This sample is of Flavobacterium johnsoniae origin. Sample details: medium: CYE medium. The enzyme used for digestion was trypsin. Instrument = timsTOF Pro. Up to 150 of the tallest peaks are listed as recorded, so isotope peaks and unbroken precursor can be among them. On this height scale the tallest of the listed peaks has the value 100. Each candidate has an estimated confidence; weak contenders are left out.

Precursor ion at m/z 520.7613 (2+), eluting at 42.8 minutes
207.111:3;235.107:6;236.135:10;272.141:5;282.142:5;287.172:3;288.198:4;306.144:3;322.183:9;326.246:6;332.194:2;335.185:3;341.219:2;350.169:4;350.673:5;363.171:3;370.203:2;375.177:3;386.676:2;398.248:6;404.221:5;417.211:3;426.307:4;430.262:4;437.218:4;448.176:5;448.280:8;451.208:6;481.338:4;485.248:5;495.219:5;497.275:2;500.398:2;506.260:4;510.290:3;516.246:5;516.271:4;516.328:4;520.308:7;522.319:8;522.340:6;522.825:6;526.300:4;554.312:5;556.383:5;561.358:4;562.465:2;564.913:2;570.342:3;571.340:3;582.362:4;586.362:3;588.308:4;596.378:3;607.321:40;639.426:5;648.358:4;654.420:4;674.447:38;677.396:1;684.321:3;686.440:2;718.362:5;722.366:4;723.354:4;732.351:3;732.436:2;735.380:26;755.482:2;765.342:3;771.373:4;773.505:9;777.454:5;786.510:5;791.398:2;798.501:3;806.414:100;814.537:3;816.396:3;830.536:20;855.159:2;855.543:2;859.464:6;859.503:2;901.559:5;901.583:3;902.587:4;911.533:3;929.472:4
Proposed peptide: AYAQGLDFR
Est. probability: 99%
Also possible: none
Modified residues: none
Calculated monoisotopic mass: 1039.5087 Da
Matched intensity: 36%
Backbone bonds with an ion: 6 of 8
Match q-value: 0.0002
Precursor neutral mass: 1039.508 Da
Order not shown by the fragments: G5-L6, F8-R9
Explained peaks: y2 (322.183) | y3 (437.218) | y5 (607.321) | y6 (735.380) | y7 (806.414) | y8(2+) (485.248) | b2 (235.107) | b3 (306.144) | y6-17 (718.362) | a2 (207.111)